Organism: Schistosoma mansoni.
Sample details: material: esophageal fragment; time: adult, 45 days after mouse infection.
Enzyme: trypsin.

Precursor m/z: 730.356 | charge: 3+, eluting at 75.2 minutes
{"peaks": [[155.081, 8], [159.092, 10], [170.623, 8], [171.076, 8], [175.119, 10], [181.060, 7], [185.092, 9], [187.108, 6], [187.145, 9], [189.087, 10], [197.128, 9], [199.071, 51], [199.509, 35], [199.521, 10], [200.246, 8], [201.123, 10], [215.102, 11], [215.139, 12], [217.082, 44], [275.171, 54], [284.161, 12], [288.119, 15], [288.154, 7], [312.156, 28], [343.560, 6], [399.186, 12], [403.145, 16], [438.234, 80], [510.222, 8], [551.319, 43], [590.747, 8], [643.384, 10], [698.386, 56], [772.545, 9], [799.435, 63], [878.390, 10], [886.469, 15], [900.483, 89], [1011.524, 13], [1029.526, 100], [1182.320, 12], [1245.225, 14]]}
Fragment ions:
- 275.17: y3 +GAK
- 438.23: y4 +Y
- 551.32: y5 +L
- 698.39: y6 +F
- 799.44: y7 +T
- 900.48: y8 +T
- 1029.53: y9 +E
- 217.08: b2 +ES
- 201.12: y2-NH3
- 1011.52: y9-H2O
- 199.07: b2-H2O
- 312.16: b3-H2O
- 399.19: b4-H2O
- 189.09: a2
- 187.11: int. DV-CO
- 187.15: int. TL-CO
- 197.13: int. TL-H2O
- 215.10: int. DV
- 215.14: int. TL
- 288.12: int. SEA
- 288.15: int. SLS
- 403.15: int. SEAD
Interpretation: ESLSEADVDTLETTFLYGAK
Match confidence: good, 90%
Chemical formula: C96H149N21O37 | Theoretical neutral mass: 2188.0423 Da | Intensity explained: 77% | Cleavages seen: 8 of 19